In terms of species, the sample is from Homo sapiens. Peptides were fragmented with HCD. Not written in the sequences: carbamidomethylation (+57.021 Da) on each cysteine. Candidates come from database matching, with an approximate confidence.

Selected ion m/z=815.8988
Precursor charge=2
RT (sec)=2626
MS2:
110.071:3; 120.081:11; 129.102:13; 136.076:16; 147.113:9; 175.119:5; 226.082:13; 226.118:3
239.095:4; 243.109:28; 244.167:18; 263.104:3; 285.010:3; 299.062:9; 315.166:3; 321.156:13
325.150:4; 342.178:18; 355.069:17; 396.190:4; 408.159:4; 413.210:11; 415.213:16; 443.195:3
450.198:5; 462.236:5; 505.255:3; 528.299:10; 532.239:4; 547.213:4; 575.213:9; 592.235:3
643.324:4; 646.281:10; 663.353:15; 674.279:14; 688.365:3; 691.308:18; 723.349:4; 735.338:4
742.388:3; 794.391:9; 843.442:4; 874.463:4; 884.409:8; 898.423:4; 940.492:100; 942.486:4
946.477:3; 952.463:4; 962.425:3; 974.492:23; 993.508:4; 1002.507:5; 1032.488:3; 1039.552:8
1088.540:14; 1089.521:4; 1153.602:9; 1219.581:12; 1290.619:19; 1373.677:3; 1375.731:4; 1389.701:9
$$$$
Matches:
#1 AGGYENVPTVDIHMK (confidence 0.99)
Mods: none
Share of listed intensity explained: 42%
Fragment annotation:
| m/z | ion |
|---|---|
| 147.113 | y1 |
| 415.213 | y3 |
| 528.299 | y4 |
| 643.324 | y5 |
| 742.388 | y6 |
| 843.442 | y7 |
| 940.492 | y8 |
| 1039.552 | y9 |
| 1153.602 | y10 |
| 723.349 | y12^2 |
| 592.235 | b6 |
| 691.308 | b7 |
| 129.102 | y1-18 |
| 413.210 | y7-18^2 |
| 462.236 | y8-17^2 |
| 575.213 | b6-17 |
| 674.279 | b7-17 |
| 110.071 | immonium H |
| 136.076 | immonium Y |